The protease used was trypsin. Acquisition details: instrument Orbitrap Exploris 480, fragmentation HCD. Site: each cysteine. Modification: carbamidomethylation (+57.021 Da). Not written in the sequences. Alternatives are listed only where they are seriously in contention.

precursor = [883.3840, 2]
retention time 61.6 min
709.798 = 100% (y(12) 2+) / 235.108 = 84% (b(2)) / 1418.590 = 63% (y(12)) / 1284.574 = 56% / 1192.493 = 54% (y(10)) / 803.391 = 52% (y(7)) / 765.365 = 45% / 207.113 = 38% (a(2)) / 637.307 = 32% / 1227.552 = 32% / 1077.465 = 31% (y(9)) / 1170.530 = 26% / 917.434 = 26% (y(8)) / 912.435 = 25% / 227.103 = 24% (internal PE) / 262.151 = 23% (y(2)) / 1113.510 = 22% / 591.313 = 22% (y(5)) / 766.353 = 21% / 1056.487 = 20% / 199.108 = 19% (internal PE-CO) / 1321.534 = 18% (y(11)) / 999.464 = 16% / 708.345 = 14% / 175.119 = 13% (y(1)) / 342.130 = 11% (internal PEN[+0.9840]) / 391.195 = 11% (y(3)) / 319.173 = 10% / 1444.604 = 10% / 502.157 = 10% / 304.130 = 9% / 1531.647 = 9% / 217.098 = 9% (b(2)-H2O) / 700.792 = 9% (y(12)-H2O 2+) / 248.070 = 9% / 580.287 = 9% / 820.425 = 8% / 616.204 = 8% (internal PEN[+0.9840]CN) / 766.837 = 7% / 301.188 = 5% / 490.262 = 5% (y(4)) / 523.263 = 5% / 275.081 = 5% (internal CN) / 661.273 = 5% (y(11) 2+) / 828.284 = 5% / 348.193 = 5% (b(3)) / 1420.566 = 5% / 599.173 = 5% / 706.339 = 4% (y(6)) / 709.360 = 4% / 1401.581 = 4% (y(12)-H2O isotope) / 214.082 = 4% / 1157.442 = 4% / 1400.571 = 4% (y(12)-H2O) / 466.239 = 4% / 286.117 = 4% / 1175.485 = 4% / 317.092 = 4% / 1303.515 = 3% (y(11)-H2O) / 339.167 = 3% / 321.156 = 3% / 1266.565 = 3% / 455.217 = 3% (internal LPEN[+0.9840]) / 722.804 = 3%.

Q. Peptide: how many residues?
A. The peptide has 15 residues.

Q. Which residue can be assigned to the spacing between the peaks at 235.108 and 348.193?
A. A residue mass of 113.084, that of leucine or isoleucine (L/I), matches the observed gap of 113.085.

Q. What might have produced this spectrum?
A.
1) YALPEN[+0.9840]CNPDTVESR 0.90

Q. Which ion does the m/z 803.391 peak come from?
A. The ion at m/z 803.391 is y(7), corresponding to the last 7 residues (PDTVESR), charge 1+.

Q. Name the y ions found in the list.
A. y1, y2, y3, y4, y5, y6, y7, y8, y9, y10, y11 and y12.

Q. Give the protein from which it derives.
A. Heat shock protein hsp20.1 (Hsp20.1, Q5R1P6), residues 114 to 128.

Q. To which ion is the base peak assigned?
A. The identity of the m/z 709.798 peak is y(12) 2+: the last 12 residues (PENCNPDTVESR), charge 2+.